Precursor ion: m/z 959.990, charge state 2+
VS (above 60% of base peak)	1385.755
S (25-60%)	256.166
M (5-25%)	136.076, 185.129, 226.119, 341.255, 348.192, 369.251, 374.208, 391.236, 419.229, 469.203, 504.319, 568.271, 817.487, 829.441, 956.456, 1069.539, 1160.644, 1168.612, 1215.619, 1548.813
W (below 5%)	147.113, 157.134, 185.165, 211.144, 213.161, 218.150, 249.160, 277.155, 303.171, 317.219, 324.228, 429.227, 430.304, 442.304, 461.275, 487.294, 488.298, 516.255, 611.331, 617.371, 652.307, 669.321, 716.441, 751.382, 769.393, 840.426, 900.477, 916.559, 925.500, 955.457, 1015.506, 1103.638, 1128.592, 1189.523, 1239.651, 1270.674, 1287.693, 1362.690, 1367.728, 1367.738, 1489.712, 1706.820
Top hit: VIGTDAFSLDAPFGHMIK (strong, 90%)
Modified residues: none; Elemental formula: C88H135N21O25S; Theoretical neutral mass: 1917.9659 Da; Bonds covered: 9 of 17; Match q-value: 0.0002; Protein match: Kynurenine formamidase (kynB, A0ABY3YT93); Residues: 174-191; Protein's organism: Streptomyces rimosus; Residues the ladder does not order: V1-I2, G3-A6, P12-H15, M16-I17
Fragment annotation: y1 at 147.113 | a2 at 185.165 | b2 at 213.161 | y3-NH3 at 374.208 | y3 at 391.236 | y7 at 829.441 | y8 at 900.477 | y9 at 1015.506 | y10 at 1128.592 | y11 at 1215.619 | y12 at 1362.690 | y16 at 1706.820

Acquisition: The sample was taken from Streptomyces rimosus subsp. rimosus. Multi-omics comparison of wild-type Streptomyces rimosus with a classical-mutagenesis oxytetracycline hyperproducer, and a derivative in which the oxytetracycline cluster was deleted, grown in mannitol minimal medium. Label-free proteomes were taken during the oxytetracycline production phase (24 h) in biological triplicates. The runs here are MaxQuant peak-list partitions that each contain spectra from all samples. Sample details: material: cells. The digest was prepared with trypsin. Instrument = Q Exactive HF. Note that fragments of known charge are reported as if singly charged.